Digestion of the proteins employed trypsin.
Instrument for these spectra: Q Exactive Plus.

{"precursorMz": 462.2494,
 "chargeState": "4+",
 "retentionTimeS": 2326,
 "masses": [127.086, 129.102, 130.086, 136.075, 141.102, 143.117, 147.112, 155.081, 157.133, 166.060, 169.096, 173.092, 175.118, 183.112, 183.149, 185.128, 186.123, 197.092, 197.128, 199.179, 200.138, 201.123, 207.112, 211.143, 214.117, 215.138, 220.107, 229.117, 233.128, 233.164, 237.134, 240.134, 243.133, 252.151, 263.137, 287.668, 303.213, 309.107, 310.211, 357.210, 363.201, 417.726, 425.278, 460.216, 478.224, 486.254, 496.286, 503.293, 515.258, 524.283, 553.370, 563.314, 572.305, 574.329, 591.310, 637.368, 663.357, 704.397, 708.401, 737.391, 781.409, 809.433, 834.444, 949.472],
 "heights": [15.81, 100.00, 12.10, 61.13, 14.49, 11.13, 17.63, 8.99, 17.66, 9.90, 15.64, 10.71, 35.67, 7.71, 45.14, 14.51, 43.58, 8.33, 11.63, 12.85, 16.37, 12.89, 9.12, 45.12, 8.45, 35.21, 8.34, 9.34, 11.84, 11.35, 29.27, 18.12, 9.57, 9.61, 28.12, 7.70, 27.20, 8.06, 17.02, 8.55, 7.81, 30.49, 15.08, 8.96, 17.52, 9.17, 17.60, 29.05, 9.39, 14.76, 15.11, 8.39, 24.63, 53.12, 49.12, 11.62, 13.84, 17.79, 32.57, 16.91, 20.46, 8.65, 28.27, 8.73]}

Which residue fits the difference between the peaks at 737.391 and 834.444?
The match is proline (P): gap 97.053, residue mass 97.053.

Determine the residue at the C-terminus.
R (arginine).

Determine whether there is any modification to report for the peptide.
No, nothing to report.

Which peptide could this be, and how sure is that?
NVEALEKLDPYAAEKR
Estimated confidence: 99%
Also possible: none in contention

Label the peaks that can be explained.
mz,ion
175.118,y1
303.213,y2
503.293,y4
252.151,y4++
574.329,y5
287.668,y5++
737.391,y6
834.444,y7
417.726,y7++
949.472,y8
214.117,b2
197.092,b2-NH3
186.123,a2
357.210,int(KLD)
486.254,int(EKLD)
136.075,immonium Y

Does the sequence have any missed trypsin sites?
After K7 and K15; 2 in total.